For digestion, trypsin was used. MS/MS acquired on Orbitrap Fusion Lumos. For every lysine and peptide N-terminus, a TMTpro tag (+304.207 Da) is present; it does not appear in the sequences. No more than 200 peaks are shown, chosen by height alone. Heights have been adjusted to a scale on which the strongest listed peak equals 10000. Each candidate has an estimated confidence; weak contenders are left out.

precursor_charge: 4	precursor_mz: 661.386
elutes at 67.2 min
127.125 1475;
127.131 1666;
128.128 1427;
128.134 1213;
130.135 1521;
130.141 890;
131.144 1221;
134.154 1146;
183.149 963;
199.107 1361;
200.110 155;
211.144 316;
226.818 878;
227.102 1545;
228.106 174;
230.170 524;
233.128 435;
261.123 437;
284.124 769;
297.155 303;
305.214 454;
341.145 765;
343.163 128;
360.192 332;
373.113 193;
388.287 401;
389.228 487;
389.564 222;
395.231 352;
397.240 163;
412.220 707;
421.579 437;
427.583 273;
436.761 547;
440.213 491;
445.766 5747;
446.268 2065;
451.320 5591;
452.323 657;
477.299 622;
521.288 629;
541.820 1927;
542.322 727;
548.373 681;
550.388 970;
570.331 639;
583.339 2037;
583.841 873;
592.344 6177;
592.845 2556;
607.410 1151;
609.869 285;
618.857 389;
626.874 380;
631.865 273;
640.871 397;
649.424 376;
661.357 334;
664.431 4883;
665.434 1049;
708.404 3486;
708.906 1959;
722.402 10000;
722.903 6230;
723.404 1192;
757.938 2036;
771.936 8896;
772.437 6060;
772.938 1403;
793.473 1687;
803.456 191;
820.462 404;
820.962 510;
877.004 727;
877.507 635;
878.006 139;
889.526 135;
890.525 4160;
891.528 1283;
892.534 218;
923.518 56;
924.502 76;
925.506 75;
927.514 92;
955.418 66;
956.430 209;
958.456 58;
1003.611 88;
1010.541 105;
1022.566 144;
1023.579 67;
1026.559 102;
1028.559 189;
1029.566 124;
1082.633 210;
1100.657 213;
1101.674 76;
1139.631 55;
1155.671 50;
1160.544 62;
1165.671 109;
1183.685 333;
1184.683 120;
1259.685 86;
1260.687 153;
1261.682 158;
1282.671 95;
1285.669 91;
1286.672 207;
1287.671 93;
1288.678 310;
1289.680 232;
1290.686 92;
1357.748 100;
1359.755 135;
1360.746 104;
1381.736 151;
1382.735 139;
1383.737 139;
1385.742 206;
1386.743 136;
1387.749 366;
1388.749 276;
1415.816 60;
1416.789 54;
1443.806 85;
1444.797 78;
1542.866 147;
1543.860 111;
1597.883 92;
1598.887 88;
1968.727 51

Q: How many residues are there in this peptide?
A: Peptide length = 16 residues.

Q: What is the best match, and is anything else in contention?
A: TDKETPYVPIPEGGVK [confident]

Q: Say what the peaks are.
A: {"127.125": "tag reporter", "127.131": "tag reporter", "128.128": "tag reporter", "128.134": "tag reporter", "130.135": "tag reporter", "130.141": "tag reporter", "131.144": "tag reporter", "134.154": "tag reporter", "183.149": "PI-28 internal", "199.107": "TP internal", "200.110": "TP internal 13C", "211.144": "PI internal", "227.102": "PE internal", "228.106": "PE internal 13C", "233.128": "PY-28 internal", "261.123": "PY internal", "284.124": "PEG internal", "305.214": "intact tag", "341.145": "PEGG internal", "343.163": "EGGV internal", "360.192": "PYV internal", "397.240": "y5^2", "436.761": "y6-18^2", "440.213": "PEGGV internal", "445.766": "y6^2", "446.268": "y6^2 13C", "451.320": "y1", "452.323": "y1 13C", "477.299": "b3^2", "521.288": "b2", "541.820": "b4^2", "542.322": "b4^2 13C", "550.388": "y2", "570.331": "PYVPI internal", "583.339": "b5-18^2", "583.841": "b5-18^2 13C", "592.344": "b5^2", "592.845": "b5^2 13C", "607.410": "y3", "631.865": "b6-18^2", "640.871": "b6^2", "664.431": "y4", "665.434": "y4 13C", "722.402": "b7^2", "722.903": "b7^2 13C", "723.404": "b7^2 13C2", "771.936": "b8^2", "772.437": "b8^2 13C", "772.938": "b8^2 13C2", "793.473": "y5", "820.462": "b9^2", "820.962": "b9^2 13C", "877.004": "b10^2", "877.507": "b10^2 13C", "878.006": "b10^2 13C2", "890.525": "y6", "891.528": "y6 13C", "892.534": "y6 13C2", "1003.611": "y7", "1082.633": "b4", "1100.657": "y8", "1165.671": "b5-18", "1183.685": "b5", "1184.683": "b5 13C", "1443.806": "b7", "1542.866": "b8", "1543.860": "b8 13C"}

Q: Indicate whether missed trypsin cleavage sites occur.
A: Cleavage was missed after K3, for a total of 1.

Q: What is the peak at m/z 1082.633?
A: The m/z 1082.633 peak is b4, meaning the first 4 residues (TDKE), charge 1+.

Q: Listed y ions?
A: y1, y2, y3, y4, y5, y6, y7 and y8.

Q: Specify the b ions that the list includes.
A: b2, b3, b4, b5, b6, b7, b8, b9 and b10.